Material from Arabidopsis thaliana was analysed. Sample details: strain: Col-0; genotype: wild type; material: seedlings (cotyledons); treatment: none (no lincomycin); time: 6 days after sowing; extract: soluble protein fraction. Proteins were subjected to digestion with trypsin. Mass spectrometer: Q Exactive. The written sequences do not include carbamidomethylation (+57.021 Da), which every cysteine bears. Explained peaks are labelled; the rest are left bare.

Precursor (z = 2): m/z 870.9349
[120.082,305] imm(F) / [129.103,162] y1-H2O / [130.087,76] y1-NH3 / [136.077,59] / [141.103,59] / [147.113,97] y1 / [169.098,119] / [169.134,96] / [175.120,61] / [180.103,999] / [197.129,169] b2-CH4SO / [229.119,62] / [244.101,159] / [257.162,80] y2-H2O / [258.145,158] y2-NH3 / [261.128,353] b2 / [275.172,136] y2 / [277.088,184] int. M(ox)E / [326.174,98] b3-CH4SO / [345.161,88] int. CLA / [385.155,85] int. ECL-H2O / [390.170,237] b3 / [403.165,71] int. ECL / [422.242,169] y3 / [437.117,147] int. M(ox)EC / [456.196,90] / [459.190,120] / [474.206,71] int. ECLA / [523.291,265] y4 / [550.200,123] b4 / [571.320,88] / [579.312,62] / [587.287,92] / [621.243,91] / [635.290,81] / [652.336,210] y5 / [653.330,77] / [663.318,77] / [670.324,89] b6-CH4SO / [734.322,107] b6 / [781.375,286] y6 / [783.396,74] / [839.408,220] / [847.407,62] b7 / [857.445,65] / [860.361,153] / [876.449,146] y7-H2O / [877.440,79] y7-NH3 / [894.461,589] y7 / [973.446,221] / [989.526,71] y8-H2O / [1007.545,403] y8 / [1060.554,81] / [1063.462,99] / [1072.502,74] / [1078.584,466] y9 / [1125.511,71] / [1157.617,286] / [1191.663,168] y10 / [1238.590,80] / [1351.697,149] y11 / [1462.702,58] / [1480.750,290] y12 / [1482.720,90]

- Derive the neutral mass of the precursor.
  Subtract 1.00728 from the m/z and multiply the result by 2: 1739.855 Da.

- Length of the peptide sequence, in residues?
  The peptide has 14 residues.

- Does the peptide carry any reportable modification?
  Yes. Present: oxidation on M2.

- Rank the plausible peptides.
  LM(ox)ECLAILEETFQK - firm